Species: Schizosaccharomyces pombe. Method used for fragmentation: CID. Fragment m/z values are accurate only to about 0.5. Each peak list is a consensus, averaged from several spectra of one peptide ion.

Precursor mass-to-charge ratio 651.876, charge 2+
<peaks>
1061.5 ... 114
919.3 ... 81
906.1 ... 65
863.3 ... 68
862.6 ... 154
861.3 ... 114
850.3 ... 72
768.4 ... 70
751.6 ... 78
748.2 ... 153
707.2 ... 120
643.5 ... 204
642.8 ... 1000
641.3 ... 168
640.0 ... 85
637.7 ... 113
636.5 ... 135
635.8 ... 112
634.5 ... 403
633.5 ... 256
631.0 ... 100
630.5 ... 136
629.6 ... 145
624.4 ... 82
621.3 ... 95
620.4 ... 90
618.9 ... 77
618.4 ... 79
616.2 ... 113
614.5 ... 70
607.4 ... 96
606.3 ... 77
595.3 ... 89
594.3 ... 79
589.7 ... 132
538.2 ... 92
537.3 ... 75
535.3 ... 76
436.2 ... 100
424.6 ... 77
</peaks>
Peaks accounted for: prec-H2O++ at 642.8 | y6 at 634.5 | y7 at 748.2 | y10 at 1061.5 | y8 at 861.3 | y6-H2O at 616.2 | y4 at 436.2 | b5-NH3 at 538.2 | y5 at 535.3 | b5-H2O at 537.3 | b8-NH3 at 850.3 | b7 at 768.4
Putative IDs:
* QLSLLNVVGMTK (99%)
Elemental formula: C57H103N15O17S
Theoretical neutral mass: 1301.7377 Da
Explained intensity: 44%
Organism: Schizosaccharomyces pombe